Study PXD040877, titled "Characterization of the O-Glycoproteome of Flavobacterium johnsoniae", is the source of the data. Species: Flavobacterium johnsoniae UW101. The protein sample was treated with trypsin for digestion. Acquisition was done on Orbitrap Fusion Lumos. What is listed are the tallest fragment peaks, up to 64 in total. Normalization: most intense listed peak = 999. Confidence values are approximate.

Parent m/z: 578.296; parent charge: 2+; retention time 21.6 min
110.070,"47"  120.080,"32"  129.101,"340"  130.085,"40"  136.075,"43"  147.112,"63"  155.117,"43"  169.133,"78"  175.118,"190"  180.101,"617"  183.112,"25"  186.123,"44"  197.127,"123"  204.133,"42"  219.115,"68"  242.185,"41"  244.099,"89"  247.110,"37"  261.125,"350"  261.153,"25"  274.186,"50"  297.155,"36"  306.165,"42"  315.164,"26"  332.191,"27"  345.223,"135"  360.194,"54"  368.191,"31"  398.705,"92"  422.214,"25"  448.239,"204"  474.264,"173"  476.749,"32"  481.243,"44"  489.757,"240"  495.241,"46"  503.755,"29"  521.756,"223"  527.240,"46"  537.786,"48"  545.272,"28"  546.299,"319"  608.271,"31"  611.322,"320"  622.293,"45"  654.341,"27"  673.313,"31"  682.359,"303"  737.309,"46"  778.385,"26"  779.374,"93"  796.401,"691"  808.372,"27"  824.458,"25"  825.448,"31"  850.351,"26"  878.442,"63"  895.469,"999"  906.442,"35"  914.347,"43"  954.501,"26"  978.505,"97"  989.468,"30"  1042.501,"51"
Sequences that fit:
  IM[Oxidation]VNAHEAVR (confidence 99%)
PTMs: oxidation on M2
Intensity explained: 69%
Bond coverage: 9 of 9
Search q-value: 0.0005
Measured neutral mass: 1154.577 Da
Matched peaks:
895.469 → y8+
796.401 → y7+
261.125 → b2+
611.322 → y5+
546.299 → prec-CH4SO++
682.359 → y6+
489.757 → y9-CH4SO++
521.756 → y9++
448.239 → y8++
175.118 → y1+
474.264 → y4+
345.223 → y3+
197.127 → b2-CH4SO+
978.505 → y9-CH4SO+
779.374 → y7-NH3+
398.705 → y7++
219.115 → int M[Oxidation]V-CO
878.442 → y8-NH3+
360.194 → b3+
1042.501 → y9+
274.186 → y2+
110.070 → Imm-H
306.165 → y5++
247.110 → int M[Oxidation]V
545.272 → b5+
778.385 → y7-H2O+
422.214 → int VNAH